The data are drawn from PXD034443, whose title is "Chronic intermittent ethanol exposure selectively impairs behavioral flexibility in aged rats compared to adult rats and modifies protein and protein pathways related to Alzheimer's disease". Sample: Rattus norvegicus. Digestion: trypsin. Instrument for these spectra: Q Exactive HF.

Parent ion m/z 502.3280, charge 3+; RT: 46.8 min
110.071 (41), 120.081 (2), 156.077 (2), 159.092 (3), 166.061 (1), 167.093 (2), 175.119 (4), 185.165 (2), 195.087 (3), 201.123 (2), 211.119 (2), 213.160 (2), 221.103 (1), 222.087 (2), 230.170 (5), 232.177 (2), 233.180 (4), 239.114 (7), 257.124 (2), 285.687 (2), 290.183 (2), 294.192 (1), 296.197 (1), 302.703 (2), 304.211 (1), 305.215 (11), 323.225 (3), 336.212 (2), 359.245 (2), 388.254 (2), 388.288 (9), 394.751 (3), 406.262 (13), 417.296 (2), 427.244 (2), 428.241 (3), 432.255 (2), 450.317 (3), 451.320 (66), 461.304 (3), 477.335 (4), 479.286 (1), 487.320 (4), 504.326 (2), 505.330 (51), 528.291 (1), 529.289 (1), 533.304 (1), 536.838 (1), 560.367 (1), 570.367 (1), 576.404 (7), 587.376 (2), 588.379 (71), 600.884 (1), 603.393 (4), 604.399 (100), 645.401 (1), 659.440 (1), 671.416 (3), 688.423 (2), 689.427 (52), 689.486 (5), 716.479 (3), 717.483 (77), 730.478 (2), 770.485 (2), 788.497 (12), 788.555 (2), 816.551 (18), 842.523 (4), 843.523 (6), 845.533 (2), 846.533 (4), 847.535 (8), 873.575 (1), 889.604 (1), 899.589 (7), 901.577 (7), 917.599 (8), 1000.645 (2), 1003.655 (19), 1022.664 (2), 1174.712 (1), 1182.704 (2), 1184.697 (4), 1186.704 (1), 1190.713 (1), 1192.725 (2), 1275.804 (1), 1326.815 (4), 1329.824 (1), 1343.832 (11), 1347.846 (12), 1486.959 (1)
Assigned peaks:
* 110.07 = immonium H
* 185.17 = VL-28 internal
* 201.12 = VT internal
* 211.12 = TH-28 internal
* 213.16 = VL internal
* 221.10 = TH-18 internal
* 239.11 = TH internal
* 305.22 = tag ion
* 336.21 = y3-18^2
* 394.75 = y4^2
* 406.26 = b1
* 451.32 = y1
* 477.34 = a2
* 487.32 = b2-18
* 505.33 = b2
* 570.37 = y2-18
* 576.40 = a3
* 588.38 = y2
* 604.40 = b3
* 671.42 = y3-18
* 689.43 = y3
* 689.49 = a4
* 717.48 = b4
* 770.49 = y4-18
* 788.50 = y4
* 788.56 = a5
* 816.55 = b5
* 889.60 = a6
* 899.59 = b6-18
* 901.58 = y5
* 917.60 = b6
* 1000.65 = y6
Possible sequences: {"[+304.2071]-TVVLVTHK[+304.2071]": 0.99}
Modifications: a TMTpro tag on the N-terminus and a TMTpro tag on K8
Chemical formula: C57[13C]14H123N13[15N]4O17
Theoretical neutral mass: 1503.9634 Da
Error: -0.8 ppm
Matched intensity: 76%
Bond coverage: 7 of 7
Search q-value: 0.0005
Precursor neutral mass: 1503.962 Da
Stretches of unproven order: none